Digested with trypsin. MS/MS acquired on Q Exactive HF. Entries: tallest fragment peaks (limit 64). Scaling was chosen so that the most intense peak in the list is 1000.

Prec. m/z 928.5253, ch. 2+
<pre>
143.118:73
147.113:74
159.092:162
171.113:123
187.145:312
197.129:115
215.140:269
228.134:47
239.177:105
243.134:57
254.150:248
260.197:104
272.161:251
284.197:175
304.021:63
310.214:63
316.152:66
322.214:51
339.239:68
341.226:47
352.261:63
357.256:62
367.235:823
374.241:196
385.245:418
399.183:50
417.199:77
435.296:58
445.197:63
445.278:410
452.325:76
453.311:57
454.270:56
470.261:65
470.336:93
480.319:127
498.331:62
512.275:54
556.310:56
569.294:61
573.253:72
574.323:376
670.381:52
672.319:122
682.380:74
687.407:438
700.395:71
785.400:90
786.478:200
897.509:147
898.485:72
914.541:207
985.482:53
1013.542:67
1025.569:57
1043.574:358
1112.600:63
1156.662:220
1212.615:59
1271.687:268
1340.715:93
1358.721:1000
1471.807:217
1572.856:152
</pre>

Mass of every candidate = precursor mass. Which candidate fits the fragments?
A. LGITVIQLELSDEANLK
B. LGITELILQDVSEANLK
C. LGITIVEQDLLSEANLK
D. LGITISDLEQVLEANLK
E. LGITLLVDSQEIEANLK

D fits best. b and y ions with a match: 10 for A, 10 for B, 12 for C, 19 for D and 13 for E.

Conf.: 0.99
Peak annotations:
147.113  y_1
260.197  y_2
374.241  y_3
445.278  y_4
574.323  y_5
687.407  y_6
786.478  y_7
914.541  y_8
1043.574  y_9
1156.662  y_10
1271.687  y_11
1358.721  y_12
1471.807  y_13
1572.856  y_14
171.113  b_2
284.197  b_3
385.245  b_4
498.331  b_5
700.395  b_7
556.310  y_5-H2O
670.381  y_6-NH3
897.509  y_8-NH3
1025.569  y_9-H2O
1340.715  y_12-H2O
367.235  b_4-H2O
480.319  b_5-H2O
682.380  b_7-H2O
143.118  a_2
470.336  a_5
187.145  IT-CO internal
197.129  IT-H2O internal
215.140  IT internal
228.134  QV internal
243.134  LE internal
254.150  GIT-H2O internal
272.161  GIT internal
316.152  ISD internal
417.199  TISD internal
445.197  SDLE internal
470.261  LEQV internal